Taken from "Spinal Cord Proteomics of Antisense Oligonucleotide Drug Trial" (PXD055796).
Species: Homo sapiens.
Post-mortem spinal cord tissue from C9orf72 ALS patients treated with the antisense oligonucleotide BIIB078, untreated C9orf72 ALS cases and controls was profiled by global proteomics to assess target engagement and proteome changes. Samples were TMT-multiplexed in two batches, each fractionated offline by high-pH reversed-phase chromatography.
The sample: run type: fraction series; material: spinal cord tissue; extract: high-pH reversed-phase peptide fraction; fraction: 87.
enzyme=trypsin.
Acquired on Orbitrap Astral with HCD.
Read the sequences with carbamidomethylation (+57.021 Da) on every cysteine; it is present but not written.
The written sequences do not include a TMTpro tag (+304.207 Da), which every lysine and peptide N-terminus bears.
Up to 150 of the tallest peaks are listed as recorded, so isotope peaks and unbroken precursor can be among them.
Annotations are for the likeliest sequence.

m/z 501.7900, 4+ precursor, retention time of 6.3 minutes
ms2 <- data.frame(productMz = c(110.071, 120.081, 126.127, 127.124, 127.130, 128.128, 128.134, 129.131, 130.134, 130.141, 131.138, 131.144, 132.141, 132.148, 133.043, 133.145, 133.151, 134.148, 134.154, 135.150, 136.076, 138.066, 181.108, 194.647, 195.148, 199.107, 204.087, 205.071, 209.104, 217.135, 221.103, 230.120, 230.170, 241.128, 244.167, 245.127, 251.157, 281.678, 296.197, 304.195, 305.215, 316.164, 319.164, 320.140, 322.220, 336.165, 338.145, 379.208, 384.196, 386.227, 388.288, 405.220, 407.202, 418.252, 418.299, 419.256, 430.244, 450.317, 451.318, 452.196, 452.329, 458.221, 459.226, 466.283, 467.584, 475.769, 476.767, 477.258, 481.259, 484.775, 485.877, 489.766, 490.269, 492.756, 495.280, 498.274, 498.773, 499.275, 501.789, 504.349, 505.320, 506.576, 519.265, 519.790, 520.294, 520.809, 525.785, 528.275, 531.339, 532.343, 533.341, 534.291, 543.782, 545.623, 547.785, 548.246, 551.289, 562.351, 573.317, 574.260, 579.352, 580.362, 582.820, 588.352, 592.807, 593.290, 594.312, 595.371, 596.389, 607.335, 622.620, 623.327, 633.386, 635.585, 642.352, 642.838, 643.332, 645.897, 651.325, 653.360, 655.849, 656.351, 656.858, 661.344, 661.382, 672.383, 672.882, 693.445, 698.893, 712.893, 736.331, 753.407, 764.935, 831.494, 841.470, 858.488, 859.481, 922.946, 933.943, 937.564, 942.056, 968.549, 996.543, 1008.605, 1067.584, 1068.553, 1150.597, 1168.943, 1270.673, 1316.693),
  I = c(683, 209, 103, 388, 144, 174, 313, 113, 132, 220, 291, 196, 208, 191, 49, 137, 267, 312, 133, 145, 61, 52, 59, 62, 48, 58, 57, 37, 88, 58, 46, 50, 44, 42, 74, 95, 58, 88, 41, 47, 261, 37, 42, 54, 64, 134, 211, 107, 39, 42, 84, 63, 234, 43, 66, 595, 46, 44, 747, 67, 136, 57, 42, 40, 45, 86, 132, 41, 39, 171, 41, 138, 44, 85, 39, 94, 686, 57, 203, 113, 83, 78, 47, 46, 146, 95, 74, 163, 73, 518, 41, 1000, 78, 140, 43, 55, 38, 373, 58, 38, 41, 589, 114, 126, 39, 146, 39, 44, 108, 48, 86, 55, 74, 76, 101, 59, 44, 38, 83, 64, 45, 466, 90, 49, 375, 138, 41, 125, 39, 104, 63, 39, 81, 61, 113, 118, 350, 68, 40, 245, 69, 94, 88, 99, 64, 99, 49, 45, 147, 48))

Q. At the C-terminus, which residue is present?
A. Lysine (K).

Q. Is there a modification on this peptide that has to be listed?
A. No.

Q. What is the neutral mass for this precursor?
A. First m/z − 1.00728, then × 4: 2003.131 Da.

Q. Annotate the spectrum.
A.
451.318,y1 +K
580.362,y2 +E
693.445,y3 +I
937.564,y5 +PF
1008.605,y6 +A
672.383,y9(2+) +PTH
419.256,b1 +N
532.343,b2 +I
661.382,b3 +E
859.481,b5 +PT
996.543,b6 +H
498.773,b6(2+)
1067.584,b7 +A
534.291,b7(2+)
582.820,b8(2+) +P
656.351,b9(2+) +F
712.893,b10(2+) +I
562.351,y2-18
281.678,y2-18(2+)
841.470,b5-18
489.766,b6-18(2+)
525.785,b7-17(2+)
504.349,a2
633.386,a3
968.549,a6
501.789,p(4+)
181.108,int(HA-28)
199.107,int(PT)
209.104,int(HA)
217.135,int(PF-28)
245.127,int(PF)
316.164,int(APF)
336.165,int(PTH)
407.202,int(PTHA)
651.325,int(PTHAPF)
110.071,immonium H
120.081,immonium F
305.215,cleaved tag
126.127,tag reporter
127.124,tag reporter
127.130,tag reporter
128.128,tag reporter
128.134,tag reporter
129.131,tag reporter
130.134,tag reporter
130.141,tag reporter
131.138,tag reporter
131.144,tag reporter
132.141,tag reporter
132.148,tag reporter
133.145,tag reporter
133.151,tag reporter
134.148,tag reporter
134.154,tag reporter
135.150,tag reporter
490.269,b6-18(2+)+i
499.275,b6(2+)+i
533.341,b2+i
656.858,b9(2+)+i
672.882,y9(2+)+i

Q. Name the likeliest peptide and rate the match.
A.
#1 NIEPTHAPFIEK, secure, 99%

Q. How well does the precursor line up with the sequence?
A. Referenced to the computed m/z of 501.7907, the error is -1.4 ppm.

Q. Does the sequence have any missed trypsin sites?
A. Missed cleavages: none.

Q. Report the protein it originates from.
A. Microtubule-actin cross-linking factor 1, isoforms 6/7 (MACF1, O94854), residues 3075 to 3086.

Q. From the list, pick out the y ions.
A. y1, y2, y3, y5, y6 and y9.